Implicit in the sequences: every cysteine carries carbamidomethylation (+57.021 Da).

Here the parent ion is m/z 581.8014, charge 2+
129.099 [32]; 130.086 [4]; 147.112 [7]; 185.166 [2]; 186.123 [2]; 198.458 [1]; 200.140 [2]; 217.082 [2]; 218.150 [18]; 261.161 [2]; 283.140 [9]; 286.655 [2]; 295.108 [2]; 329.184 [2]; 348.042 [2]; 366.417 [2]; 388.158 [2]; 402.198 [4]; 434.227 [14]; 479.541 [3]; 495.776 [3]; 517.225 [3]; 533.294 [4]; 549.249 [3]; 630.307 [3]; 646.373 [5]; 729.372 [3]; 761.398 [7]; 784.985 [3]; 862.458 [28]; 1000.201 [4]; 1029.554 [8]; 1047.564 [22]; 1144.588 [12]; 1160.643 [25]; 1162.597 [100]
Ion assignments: prec at 1162.597, y8 at 862.458, y10 at 1047.564, y2 at 218.150, y4 at 434.227, b3-H2O at 283.140, y10-H2O at 1029.554, y1 at 147.112, y7 at 761.398, y6 at 646.373, y1-NH3 at 130.086, b4 at 402.198, y5 at 533.294, b6 at 630.307, y9++ at 495.776, b7 at 729.372, b5 at 517.225, y2-H2O at 200.140, internal GK at 186.123, internal TD at 217.082, y3-H2O at 329.184
Shortlist: {"N[Deamidated]GKTDIVSEAK": "99%"}
Elemental formula: C48H83N13O20; Calculated monoisotopic mass: 1161.5877 Da; Cleavages seen: 9 of 10; From protein: Merozoite surface protein 7 (PF3D7_1335100, Q8IDX8); Observed mass: 1161.588 Da

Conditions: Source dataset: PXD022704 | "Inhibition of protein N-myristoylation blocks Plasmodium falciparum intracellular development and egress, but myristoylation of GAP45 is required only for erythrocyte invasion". The biological material was derived from Plasmodium falciparum 3D7. The sample: strain: 3D7; material: schizont-stage parasites (saponin-lysed infected erythrocytes); treatment: vehicle (DMSO); time: 11 hours labelling, 34 to 45 hours post-invasion; medium: RPMI 1640 with Albumax II; extract: YnMyr-labelled proteins, neutravidin enriched. The enzyme used for digestion was trypsin. The measurements were made on Q Exactive.